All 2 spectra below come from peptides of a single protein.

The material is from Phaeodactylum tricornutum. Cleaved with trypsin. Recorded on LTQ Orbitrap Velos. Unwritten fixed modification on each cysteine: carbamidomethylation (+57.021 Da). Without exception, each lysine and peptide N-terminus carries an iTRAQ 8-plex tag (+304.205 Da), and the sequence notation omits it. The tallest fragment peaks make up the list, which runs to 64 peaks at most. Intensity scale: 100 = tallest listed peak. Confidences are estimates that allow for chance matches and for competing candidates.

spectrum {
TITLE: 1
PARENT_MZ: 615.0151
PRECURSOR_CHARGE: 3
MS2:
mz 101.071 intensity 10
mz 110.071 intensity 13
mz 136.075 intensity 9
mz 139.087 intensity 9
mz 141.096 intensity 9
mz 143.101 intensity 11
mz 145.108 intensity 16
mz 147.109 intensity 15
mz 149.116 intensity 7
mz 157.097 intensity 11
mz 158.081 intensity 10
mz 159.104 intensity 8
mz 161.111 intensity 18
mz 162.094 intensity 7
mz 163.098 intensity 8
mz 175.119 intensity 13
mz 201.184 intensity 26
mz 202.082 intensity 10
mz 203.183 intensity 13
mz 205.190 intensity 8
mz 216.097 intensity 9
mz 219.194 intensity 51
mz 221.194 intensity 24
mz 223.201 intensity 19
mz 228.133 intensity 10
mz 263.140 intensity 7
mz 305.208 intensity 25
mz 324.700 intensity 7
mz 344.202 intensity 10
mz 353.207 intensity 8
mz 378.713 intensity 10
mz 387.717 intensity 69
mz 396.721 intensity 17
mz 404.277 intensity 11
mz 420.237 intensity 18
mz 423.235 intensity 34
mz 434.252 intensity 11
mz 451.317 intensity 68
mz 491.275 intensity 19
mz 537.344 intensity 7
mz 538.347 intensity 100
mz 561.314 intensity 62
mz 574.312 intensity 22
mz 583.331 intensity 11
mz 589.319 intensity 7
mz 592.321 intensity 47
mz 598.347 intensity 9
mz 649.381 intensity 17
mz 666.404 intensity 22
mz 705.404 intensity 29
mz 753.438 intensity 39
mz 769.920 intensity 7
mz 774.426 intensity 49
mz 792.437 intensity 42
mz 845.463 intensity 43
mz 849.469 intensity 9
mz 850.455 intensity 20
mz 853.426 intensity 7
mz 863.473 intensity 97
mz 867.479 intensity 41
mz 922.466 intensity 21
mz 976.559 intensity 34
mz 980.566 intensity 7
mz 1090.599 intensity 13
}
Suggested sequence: DATLSALNSQSK (99%)
Identified fragments: {"immonium Q": 101.071, "internal-NS": 202.082, "internal-SQ": 216.097, "internal-LN": 228.133, "y(3)-H2O++": 324.700, "b(1)": 420.237, "y(1)": 451.317, "b(2)": 491.275, "y(2)": 538.347, "b(3)-H2O": 574.312, "b(3)": 592.321, "y(3)-NH3": 649.381, "y(3)": 666.404, "b(4)": 705.404, "y(4)": 753.438, "b(5)-H2O": 774.426, "b(5)": 792.437, "b(6)-H2O": 845.463, "y(5)-H2O": 849.469, "y(5)-NH3": 850.455, "b(6)": 863.473, "y(5)": 867.479, "b(7)": 976.559, "y(6)": 980.566, "b(8)": 1090.599}

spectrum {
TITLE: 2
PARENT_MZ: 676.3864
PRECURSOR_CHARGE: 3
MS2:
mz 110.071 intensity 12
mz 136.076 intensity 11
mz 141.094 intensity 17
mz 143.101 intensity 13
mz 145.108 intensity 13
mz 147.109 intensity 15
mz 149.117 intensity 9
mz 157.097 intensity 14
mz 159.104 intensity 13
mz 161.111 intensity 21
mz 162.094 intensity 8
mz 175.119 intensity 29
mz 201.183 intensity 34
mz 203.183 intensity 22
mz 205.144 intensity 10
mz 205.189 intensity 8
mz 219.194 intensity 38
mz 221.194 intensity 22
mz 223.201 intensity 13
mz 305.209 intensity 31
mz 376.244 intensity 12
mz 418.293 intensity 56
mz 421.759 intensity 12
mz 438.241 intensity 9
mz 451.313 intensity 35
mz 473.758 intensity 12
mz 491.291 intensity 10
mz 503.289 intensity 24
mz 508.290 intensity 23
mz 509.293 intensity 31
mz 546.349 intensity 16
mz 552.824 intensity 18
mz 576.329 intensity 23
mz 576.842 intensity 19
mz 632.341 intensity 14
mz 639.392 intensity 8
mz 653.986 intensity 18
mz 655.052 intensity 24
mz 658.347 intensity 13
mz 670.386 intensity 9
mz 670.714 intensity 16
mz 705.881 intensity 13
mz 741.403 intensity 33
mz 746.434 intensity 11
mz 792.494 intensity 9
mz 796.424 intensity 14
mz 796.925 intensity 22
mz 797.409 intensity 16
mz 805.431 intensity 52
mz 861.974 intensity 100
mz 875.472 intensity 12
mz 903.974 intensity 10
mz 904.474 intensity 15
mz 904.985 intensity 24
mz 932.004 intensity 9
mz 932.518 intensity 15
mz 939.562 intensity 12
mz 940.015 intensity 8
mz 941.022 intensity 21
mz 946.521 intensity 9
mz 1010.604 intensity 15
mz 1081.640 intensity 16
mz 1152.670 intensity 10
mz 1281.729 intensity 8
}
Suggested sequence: IQAEEAAAFNAKR (99%)
Identified fragments: {"y(1)": 175.119, "whole tag": 305.209, "b(1)": 418.293, "b(2)": 546.349, "y(8)++": 576.842, "prec-H2O+++": 670.386, "prec-NH3+++": 670.714, "y(10)++": 705.881, "y(11)++": 741.403, "b(4)": 746.434, "y(4)": 792.494, "y(12)-H2O++": 796.424, "y(12)-NH3++": 796.925, "y(12)++": 805.431, "b(5)": 875.472, "y(5)": 939.562, "b(6)": 946.521, "y(6)": 1010.604, "y(7)": 1081.640, "y(8)": 1152.670, "y(9)": 1281.729}

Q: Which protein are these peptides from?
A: ABC transporter (PHATRDRAFT_21548, B7G341).

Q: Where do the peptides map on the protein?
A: DATLSALNSQSK (960-971), IQAEEAAAFNAKR (992-1004).

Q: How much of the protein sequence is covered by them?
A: 25 of 1360 amino acid residues (2%).